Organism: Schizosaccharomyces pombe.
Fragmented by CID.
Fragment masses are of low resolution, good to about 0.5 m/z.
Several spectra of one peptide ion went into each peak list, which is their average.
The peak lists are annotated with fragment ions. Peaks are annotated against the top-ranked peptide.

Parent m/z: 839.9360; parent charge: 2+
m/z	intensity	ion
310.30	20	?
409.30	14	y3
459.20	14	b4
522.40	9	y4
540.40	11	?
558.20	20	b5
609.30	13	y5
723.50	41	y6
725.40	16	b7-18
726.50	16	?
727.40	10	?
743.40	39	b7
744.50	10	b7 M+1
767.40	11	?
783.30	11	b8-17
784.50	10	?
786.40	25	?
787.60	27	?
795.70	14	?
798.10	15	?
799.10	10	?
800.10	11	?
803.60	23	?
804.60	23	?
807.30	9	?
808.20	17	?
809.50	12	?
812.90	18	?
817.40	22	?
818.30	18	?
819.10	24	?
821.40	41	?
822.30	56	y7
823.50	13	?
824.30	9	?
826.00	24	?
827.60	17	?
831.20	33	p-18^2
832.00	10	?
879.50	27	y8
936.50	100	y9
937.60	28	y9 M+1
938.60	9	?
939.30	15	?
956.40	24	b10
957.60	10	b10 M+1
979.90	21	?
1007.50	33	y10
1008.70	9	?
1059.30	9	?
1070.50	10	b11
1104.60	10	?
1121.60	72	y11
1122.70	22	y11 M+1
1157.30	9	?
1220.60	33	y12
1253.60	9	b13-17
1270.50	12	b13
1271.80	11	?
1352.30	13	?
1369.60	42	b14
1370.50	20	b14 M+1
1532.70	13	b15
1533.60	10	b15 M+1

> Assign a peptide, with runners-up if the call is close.
- DTEIVNAGGVNSLVYK (99%)

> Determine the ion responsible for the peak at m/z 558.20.
The ion at m/z 558.20 is b5, corresponding to the first 5 residues (DTEIV), charge 1+.

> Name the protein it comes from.
Serine/threonine-protein kinase rio1 (rio1, O42650), residues 376 to 391.

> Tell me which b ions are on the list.
b4, b5, b7, b10, b11, b13, b14 and b15.